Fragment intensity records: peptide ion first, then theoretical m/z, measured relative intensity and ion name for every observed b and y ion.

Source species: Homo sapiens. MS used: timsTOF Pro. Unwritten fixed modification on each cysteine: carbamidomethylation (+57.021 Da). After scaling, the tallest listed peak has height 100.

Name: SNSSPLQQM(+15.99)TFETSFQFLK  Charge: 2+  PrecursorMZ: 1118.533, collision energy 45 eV
260.197, 58% y2+
289.114, 19% b3+
376.146, 51% b4+
407.265, 100% y3+
473.199, 53% b5+
535.324, 22% y4+
586.283, 62% b6+
682.392, 39% y5+
714.342, 36% b7+
769.424, 47% y6+
842.400, 39% b8+
870.472, 46% y7+
989.436, 29% b9+
999.515, 22% y8+
1090.483, 53% b10+
1146.583, 24% y9+
1247.631, 49% y10+
1366.594, 22% b12+
1394.666, 27% y11+
1467.642, 29% b13+
1522.725, 37% y12+
1650.783, 10% y13+

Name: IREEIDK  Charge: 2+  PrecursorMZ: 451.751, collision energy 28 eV
262.140, 17% y2+
270.192, 14% b2+
375.224, 1% y3+
399.235, 10% b3+
504.266, 4% y4+
528.278, 100% b4+
633.309, 4% y5+
641.362, 37% b5+
756.389, 53% b6+
789.410, 7% y6+

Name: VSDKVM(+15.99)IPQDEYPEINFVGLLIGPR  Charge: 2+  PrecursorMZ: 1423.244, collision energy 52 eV
329.193, 29% y3+
430.230, 64% b4+
442.277, 61% y4+
529.298, 76% b5+
555.361, 69% y5+
676.333, 29% b6+
725.467, 53% y7+
789.417, 100% b7+
1129.556, 86% b10+
1424.826, 49% y13+

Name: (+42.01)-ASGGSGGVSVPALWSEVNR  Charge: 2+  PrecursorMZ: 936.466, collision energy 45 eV
289.162, 56% y2+
315.130, 50% b4+
402.162, 29% b5+
459.183, 24% b6+
516.205, 100% b7+
517.273, 49% y4+
604.305, 70% y5+
615.273, 60% b8+
702.305, 57% b9+
790.384, 60% y6+
903.468, 84% y7+
1071.558, 50% y9+
1170.627, 36% y10+
1257.659, 27% y11+

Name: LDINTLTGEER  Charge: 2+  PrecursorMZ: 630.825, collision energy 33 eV
304.162, 99% y2+
342.202, 57% b3+
433.204, 90% y3+
490.226, 100% y4+
591.273, 86% y5+
704.357, 84% y6+
805.405, 31% y7+
919.448, 12% y8+
1032.532, 65% y9+
1147.559, 12% y10+

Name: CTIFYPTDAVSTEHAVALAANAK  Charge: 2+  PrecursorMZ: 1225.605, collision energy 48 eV
262.086, 70% b2+
375.170, 100% b3+
403.230, 52% y4+
474.267, 10% y5+
522.238, 46% b4+
587.351, 21% y6+
658.388, 76% y7+
685.301, 21% b5+
757.457, 42% y8+
782.354, 49% b6+
828.494, 34% y9+
883.402, 59% b7+
965.553, 41% y10+
998.429, 45% b8+
1069.466, 42% b9+
1094.595, 24% y11+
1168.534, 54% b10+
1282.675, 25% y13+
1381.743, 9% y14+
1693.753, 32% b15+

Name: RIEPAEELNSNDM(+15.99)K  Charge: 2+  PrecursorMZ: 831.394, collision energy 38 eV
294.148, 100% y2+
399.235, 81% b3+
409.175, 81% y3+
567.325, 70% b5+
610.250, 40% y5+
696.367, 98% b6+
724.293, 19% y6+
825.410, 19% b7+
837.377, 16% y7+
938.494, 32% b8+
966.420, 36% y8+
1052.537, 17% b9+
1139.569, 35% b10+
1253.612, 71% b11+
1263.552, 89% y11+
1368.639, 40% b12+

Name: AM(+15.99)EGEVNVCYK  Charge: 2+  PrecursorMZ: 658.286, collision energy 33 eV
219.080, 48% b2+
310.176, 97% y2+
348.122, 69% b3+
405.144, 28% b4+
470.207, 24% y3+
534.186, 98% b5+
569.275, 91% y4+
683.318, 72% y5+
747.298, 33% b7+
782.387, 100% y6+
846.366, 62% b8+
911.429, 47% y7+
968.451, 52% y8+
1097.493, 39% y9+

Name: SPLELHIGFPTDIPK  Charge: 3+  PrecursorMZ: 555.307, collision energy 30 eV
244.166, 37% y2+
298.176, 70% b3+
335.692, 57% y6++
357.250, 29% y3+
427.219, 66% b4+
472.277, 25% y4+
494.279, 10% y9++
540.303, 39% b5+
546.298, 25% b10++
562.809, 69% y10++
573.324, 10% y5+
619.351, 57% y11++
670.377, 100% y6+
677.362, 48% b6+
683.872, 92% y12++
740.414, 28% y13++
790.446, 33% b7+
817.445, 26% y7+
847.467, 55% b8+
874.467, 91% y8+
987.551, 42% y9+
994.536, 23% b9+
1124.610, 23% y10+

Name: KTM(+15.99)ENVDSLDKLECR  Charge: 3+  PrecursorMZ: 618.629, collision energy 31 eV
230.150, 44% b2+
310.639, 41% b5++
335.150, 34% y2+
353.189, 76% y5++
377.185, 25% b3+
410.703, 41% y6++
417.687, 30% b7++
461.203, 36% b8++
464.192, 27% y3+
506.228, 23% b4+
510.761, 74% y8++
568.274, 52% y9++
577.276, 100% y4+
617.808, 23% y10++
620.271, 51% b5+
674.830, 13% y11++
705.371, 57% y5+
719.339, 27% b6+
739.351, 26% y12++
760.369, 21% b13++
812.869, 5% y13++
820.398, 56% y6+
834.366, 32% b7+
840.384, 17% b14++
863.393, 51% y14++
921.398, 27% b8+
933.482, 22% y7+
1020.514, 12% y8+
1034.482, 5% b9+
1135.541, 20% y9+
1149.509, 6% b10+
1277.604, 5% b11+